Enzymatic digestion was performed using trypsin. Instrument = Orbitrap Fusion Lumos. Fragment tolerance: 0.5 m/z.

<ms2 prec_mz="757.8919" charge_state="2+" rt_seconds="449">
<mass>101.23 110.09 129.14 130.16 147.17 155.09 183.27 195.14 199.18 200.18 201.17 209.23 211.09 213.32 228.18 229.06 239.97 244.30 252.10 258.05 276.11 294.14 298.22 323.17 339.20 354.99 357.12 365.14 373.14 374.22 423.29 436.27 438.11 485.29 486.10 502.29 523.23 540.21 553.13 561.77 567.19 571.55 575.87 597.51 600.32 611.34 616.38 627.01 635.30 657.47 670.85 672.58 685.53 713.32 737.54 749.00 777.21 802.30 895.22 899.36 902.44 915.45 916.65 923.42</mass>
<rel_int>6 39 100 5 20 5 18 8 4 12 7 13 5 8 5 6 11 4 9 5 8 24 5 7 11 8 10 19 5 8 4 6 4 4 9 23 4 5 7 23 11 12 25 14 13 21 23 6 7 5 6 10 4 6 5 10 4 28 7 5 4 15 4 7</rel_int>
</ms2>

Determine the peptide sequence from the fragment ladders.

In neutral form, the 2+ precursor at m/z 757.8919 has a mass of 1513.769 Da.

For the y series, read from the C-terminus and start from water plus a proton (19.018):
y1 147.17: +128.15 = K/Q
y2 294.14: +146.97 = F
y3 365.14: +71.00 = A
y4 502.29: +137.15 = H
y5 616.38: +114.09 = N
y6 802.30: +185.92 = W
y7 915.45: +113.15 = L/I
Difference between MH+ and the last y ion: 599.33 = a gap, left open

The b series goes from the N-terminus, and its starting value is a proton (1.007):
b2 228.18: +227.17 = possibly A + R, or K/Q + V, or L/I + N
b3 357.12: +128.94 = E
b5 600.32: +243.20 = possibly D + K/Q, or E + N, or G + W, or R + S
b6 713.32: +113.00 = L/I
b7 899.36: +186.04 = W

From these steps alone: <gap 227.17>E<gap 243.20>LWNHAF(K/Q). Each L may be isoleucine.

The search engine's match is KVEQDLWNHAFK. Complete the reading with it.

- KV: calculated 227.163, observed 227.17
- QD: calculated 243.086, observed 243.20
The peptide's calculated mass is 1513.768 Da.

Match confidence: 99%
Labelled peaks:
mz,ion
110.09,Imm-H
129.14,y1-H2O
147.17,y1
200.18,a2
211.09,b2-NH3
228.18,b2
276.11,y2-H2O
294.14,y2
339.20,b3-H2O
357.12,b3
365.14,y3
502.29,y4
575.87,b9(2+)
600.32,b5
611.34,b10(2+)
616.38,y5
713.32,b6
749.00,parent-H2O(2+)
802.30,y6
899.36,b7
915.45,y7